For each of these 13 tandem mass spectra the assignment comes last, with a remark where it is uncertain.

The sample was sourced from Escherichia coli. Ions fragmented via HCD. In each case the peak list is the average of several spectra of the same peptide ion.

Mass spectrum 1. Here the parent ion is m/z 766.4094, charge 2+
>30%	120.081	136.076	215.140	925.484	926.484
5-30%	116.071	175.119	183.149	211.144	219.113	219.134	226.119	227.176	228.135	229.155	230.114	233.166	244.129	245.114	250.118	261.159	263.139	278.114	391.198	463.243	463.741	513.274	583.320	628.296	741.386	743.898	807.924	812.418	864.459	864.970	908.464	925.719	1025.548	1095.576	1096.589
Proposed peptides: {"LGGAQEIANAVAFLAS": "low, 60%", "another sequence or form": "low, 40%"}
What each peak is:
120.081,immonium F
926.484,b10 iso1
925.484,b10
228.135,b3
908.464,b10-NH3
1095.576,b12

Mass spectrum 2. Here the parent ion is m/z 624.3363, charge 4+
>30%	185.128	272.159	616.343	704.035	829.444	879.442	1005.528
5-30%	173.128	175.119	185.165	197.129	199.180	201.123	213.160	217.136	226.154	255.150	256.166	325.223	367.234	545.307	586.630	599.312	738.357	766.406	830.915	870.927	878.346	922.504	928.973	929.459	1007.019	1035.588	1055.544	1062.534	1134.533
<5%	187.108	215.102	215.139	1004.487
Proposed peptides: {"LASLPGVVPGKYDRPN[Deamidated]GC[Carbamidomethyl]LLNPR": "high, 98%"}
Chemical formula: C110H180N32O32S | Theoretical neutral mass: 2493.3162 Da | Backbone bonds with an ion: 10 of 22 | Protein: Dipeptide transport ATP-binding protein DppD (dppD, P0AAG0) | Location: 267-289 | Residues whose order the peaks leave open: L1-A2, G6-V7, G10-K11, Y12-D13, R14-P22
What each peak is:
879.442,y15++
272.159,b3
185.128,b2
704.035,y19+++
175.119,y1
928.973,y16++
1055.544,y19++
173.128,SL-CO internal
830.915,y14++
1007.019,y18++
586.630,y15+++
201.123,SL internal
197.129,VP internal
599.312,y10++
870.927,y15-NH3++
256.166,GVV internal
367.234,b4-H2O
738.357,y12++

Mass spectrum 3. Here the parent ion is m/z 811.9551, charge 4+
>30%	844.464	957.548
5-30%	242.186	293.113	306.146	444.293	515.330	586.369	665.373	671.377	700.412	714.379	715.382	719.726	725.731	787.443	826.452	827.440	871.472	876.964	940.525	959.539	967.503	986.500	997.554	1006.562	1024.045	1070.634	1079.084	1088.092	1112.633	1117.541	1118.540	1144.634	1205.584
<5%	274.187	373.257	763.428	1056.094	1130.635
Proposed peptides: {"KIPAHM[Oxidation]IIIASHRPDITTYLLGSNAAAVVR": "fairly high, 90%"}
Chemical formula: C145H242N42O40S | Theoretical neutral mass: 3243.7914 Da | Backbone bonds with an ion: 12 of 29 | Protein: Universal stress protein F (uspF, P37903) | Location: 105-134 | Residues whose order the peaks leave open: K1-I2, P3-T18, V29-R30
What each peak is:
844.464,y9
957.548,y10
1088.092,b19++
787.443,y8
1144.634,b20++
515.330,y5
586.369,y6
700.412,y7
997.554,b18-H2O++
444.293,y4
1006.562,b18++
827.440,y9-NH3
671.377,b18+++
725.731,b19+++
1070.634,y11
826.452,y9-H2O
940.525,y10-NH3
1079.084,b19-H2O++
242.186,b2
274.187,y2
373.257,y3
763.428,b20+++

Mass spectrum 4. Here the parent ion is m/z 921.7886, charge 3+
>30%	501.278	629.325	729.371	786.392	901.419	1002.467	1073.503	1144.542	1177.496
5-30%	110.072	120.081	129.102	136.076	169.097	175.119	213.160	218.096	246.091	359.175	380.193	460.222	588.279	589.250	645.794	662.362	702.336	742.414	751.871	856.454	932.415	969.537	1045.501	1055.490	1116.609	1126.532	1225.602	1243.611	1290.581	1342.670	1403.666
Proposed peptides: {"LEHVEEEKIN[Deamidated]YDFFLNLPEIDR": "fairly high, 90%"}
Chemical formula: C126H187N29O41 | Theoretical neutral mass: 2762.3439 Da | Backbone bonds with an ion: 7 of 21 | Protein: Probable pyruvate-flavodoxin oxidoreductase (ydbK, P52647) | Location: 774-795 | Residues whose order the peaks leave open: L1-H3, V4-F13, P18-D21
What each peak is:
1002.467,b16-H2O++
629.325,y5
856.454,y7
175.119,y1
120.081,immonium F
969.537,y8
380.193,b3
1116.609,y9
110.072,immonium H
136.076,immonium Y
742.414,y6

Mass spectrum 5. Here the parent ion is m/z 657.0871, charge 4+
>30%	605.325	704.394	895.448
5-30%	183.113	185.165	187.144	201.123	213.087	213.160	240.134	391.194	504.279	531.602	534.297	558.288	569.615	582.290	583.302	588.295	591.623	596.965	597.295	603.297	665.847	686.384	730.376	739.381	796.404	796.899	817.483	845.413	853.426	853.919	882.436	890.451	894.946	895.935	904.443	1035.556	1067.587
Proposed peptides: {"KQVSDGVAHIHASFN[Deamidated]N[Deamidated]TIVTITDR": "fairly high, 90%"}
Chemical formula: C113H181N33O39 | Theoretical neutral mass: 2624.3194 Da | Backbone bonds with an ion: 10 of 23 | Protein: Small ribosomal subunit protein uS11 (rpsK, P0A7R9) | Location: 14-37 | Residues whose order the peaks leave open: K1-D5, G6-I10, H11-S13, N16-T17, T22-R24
What each peak is:
704.394,y6
605.325,y5
504.279,y4
895.935,b17-H2O++
817.483,y7
391.194,y3
796.899,b15++
597.295,b6-H2O
201.123,VT internal
185.165,IV-CO internal
739.381,b14++
1035.556,b10
558.288,b5
213.160,IV internal
588.295,y5-NH3
183.113,VT-H2O internal
665.847,b13++
686.384,y6-H2O
730.376,b14-H2O++
240.134,b2-NH3
531.602,b15+++

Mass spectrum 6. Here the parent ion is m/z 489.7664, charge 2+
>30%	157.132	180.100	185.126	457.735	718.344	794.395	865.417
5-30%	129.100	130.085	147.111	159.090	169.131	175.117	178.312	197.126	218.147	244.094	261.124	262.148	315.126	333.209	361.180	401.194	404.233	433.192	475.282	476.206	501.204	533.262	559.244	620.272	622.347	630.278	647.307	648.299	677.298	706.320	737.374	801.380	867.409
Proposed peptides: {"LAGDFAASVK": "high, 99%"}
Chemical formula: C44H71N11O14 | Theoretical neutral mass: 977.5182 Da | Backbone bonds with an ion: 6 of 9 | Protein: Multifunctional conjugation protein TraI (traI, P14565) | Location: 583-592 | Residues whose order the peaks leave open: L1-A2, S8-V9
What each peak is:
794.395,y8
157.132,a2
185.126,b2
622.347,y6
147.111,y1
333.209,y3
475.282,y5
129.100,y1-H2O
737.374,y7
130.085,y1-NH3
244.094,AGD internal

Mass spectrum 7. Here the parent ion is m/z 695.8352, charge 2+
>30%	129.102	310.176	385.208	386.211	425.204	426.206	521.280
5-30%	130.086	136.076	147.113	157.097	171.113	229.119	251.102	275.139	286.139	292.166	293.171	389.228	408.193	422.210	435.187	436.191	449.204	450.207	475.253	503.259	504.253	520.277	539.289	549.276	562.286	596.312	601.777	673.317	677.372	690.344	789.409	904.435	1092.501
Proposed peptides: {"LGQGMDVQSAQEK": "high, 99%"}
Chemical formula: C56H95N17O22S | Theoretical neutral mass: 1389.6558 Da | Backbone bonds with an ion: 8 of 12 | Protein: Glycerol-3-phosphate dehydrogenase [NAD(P)+] (gpsA, P0A6S7) | Location: 267-279 | Residues whose order the peaks leave open: L1-G2, G4-M5, A10-E12
What each peak is:
129.102,y1-H2O
147.113,y1
1092.501,y10
904.435,y8
562.286,y5
690.344,y6
789.409,y7
130.086,y1-NH3
171.113,b2
673.317,y6-NH3
475.253,y4
601.777,y11-H2O++

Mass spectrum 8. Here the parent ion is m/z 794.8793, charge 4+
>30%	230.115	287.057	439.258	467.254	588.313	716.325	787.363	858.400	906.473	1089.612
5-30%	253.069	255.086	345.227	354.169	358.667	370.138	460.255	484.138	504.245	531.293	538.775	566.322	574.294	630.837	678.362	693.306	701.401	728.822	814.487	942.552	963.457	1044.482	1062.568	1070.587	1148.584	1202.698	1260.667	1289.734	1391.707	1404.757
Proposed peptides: {"LGTADRYADLALMIANAEENWAAPDEAER": "fairly high, 90%"}
Chemical formula: C136H210N38O48S | Theoretical neutral mass: 3175.4880 Da | Backbone bonds with an ion: 10 of 28 | Residues whose order the peaks leave open: L1-D9, I14-N20, P24-D25, E26-R29
What each peak is:
716.325,y6
230.115,GTA internal
787.363,y7
858.400,y8
574.294,b11++
1260.667,b12
358.667,y6++
963.457,b9
630.837,b12++
1391.707,b13
504.245,y4
1044.482,y9
538.775,b10++

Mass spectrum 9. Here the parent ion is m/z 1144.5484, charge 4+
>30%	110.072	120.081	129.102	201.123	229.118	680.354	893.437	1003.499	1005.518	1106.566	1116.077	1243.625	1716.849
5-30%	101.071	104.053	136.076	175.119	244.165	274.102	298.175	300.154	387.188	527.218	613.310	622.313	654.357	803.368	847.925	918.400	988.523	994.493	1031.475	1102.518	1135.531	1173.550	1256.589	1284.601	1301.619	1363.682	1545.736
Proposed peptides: {"LAC[Carbamidomethyl]LGFSADLVMQ[Deamidated]SFC[Carbamidomethyl]HTAAYPKPVDVNTHHTLPDFIMNR": "low, 50%", "LAC[Carbamidomethyl]LGFSADLVMQSFC[Carbamidomethyl]HTAAYPKPVDVN[Deamidated]THHTLPDFIMNR": "very low, 10%", "another sequence or form": "low, 40%"}
What each peak is under the best match:
1003.499,y17++
1106.566,y9
110.072,immonium H
680.354,y5
201.123,DL-CO internal
1005.518,y8
1116.077,y19++
229.118,DL internal
1243.625,y10
120.081,immonium F
175.119,y1
274.102,SAD internal
622.313,y10++
847.925,y14++
136.076,immonium Y
613.310,y10-H2O++
104.053,immonium M
994.493,y17-H2O++
300.154,ADL internal
387.188,SADL internal

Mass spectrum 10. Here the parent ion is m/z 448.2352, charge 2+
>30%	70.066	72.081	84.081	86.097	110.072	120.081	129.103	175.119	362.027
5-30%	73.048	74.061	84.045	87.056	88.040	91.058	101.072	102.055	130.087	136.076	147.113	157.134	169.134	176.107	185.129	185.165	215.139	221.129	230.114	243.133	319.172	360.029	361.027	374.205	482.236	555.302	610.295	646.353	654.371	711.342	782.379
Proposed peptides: {"LATQYGSR": "high, 99%"}
Chemical formula: C38H62N12O13 | Theoretical neutral mass: 894.4559 Da | Backbone bonds with an ion: 6 of 7 | Protein: Fatty acid oxidation complex subunit alpha (fadJ, P77399) | Location: 681-688 | Residues whose order the peaks leave open: G6-S7
What each peak is:
86.097,immonium L/I
175.119,y1
482.236,y4
136.076,immonium Y
74.061,immonium T
157.134,a2
711.342,y6
84.045,immonium Q-NH3
101.072,immonium Q
185.129,b2
782.379,y7
610.295,y5
319.172,y3

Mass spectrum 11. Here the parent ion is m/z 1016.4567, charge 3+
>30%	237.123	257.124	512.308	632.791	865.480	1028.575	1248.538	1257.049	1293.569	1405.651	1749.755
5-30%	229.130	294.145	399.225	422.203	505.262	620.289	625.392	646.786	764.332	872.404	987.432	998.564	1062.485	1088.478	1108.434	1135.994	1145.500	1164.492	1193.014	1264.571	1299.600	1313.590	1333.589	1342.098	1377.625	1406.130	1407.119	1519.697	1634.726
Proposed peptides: {"LGWSQYHDTGFINN[Deamidated]N[Deamidated]GPTHENQLGAGAF": "low, 55%", "LGWSQYHDTGFIN[Deamidated]NN[Deamidated]GPTHENQLGAGAF": "very low, 20%", "LGWSQYHDTGFINNN[Deamidated]GPTHEN[Deamidated]QLGAGAF": "very low, 15%"}
Protein: Outer membrane protein A (ompA, P0A910) | Location: 34-61
What each peak is under the best match:
1257.049,b22++
1293.569,y24-H2O++
1405.651,b12
257.124,GAGA internal
1248.538,b22-NH3++
1749.755,b15
237.123,y2
987.432,b8
1145.500,b10
1519.697,b13
1634.726,b14
1193.014,b21++
1342.098,b24++
872.404,b7
1088.478,b9
646.786,b11++
1377.625,b25++
1406.130,b26++
1313.590,b23++
1333.589,b24-NH3++
294.145,y3
422.203,y5
1135.994,b20++

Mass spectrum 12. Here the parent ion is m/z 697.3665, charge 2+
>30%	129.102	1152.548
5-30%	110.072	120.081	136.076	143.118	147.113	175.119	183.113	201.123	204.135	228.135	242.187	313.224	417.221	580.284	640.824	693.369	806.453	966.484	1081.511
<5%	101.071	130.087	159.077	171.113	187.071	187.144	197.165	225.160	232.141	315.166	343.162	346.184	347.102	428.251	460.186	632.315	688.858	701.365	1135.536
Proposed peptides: {"LKADC[Carbamidomethyl]LLYANGR": "high, 99%"}
Chemical formula: C60H100N18O18S | Theoretical neutral mass: 1392.7184 Da | Backbone bonds with an ion: 11 of 11 | Protein: Soluble pyridine nucleotide transhydrogenase (sthA, P27306) | Location: 260-271 | Residues whose order the peaks leave open: none
What each peak is:
1152.548,y10
1081.511,y9
966.484,y8
640.824,y11++
580.284,y5
693.369,y6
242.187,b2
175.119,y1
806.453,y7
417.221,y4
313.224,b3
136.076,immonium Y
347.102,ADC[Carbamidomethyl] internal
428.251,b4
346.184,y3
315.166,KAD internal
701.365,b6
225.160,b2-NH3
187.071,AD internal
688.858,precursor-NH3++
632.315,y11-NH3++
460.186,ADC[Carbamidomethyl]L internal
232.141,y2
159.077,AD-CO internal

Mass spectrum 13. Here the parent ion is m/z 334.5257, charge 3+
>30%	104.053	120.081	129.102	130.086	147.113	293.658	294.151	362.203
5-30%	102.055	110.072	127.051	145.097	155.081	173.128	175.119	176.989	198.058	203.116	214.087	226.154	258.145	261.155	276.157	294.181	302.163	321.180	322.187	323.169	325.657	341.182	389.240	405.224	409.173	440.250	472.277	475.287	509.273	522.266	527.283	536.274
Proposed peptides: {"KPDVSITNK": "high, 99%"}
Chemical formula: C43H76N12O15 | Theoretical neutral mass: 1000.5553 Da | Backbone bonds with an ion: 7 of 8 | Protein: Prophage repressor CohE (cohE, P75974) | Location: 79-87 | Residues whose order the peaks leave open: K1-P2
What each peak is:
129.102,y1-H2O
147.113,y1
130.086,y1-NH3
362.203,y3
527.283,b5
440.250,b4
261.155,y2
341.182,b3
509.273,b5-H2O
475.287,y4
323.169,b3-H2O
226.154,b2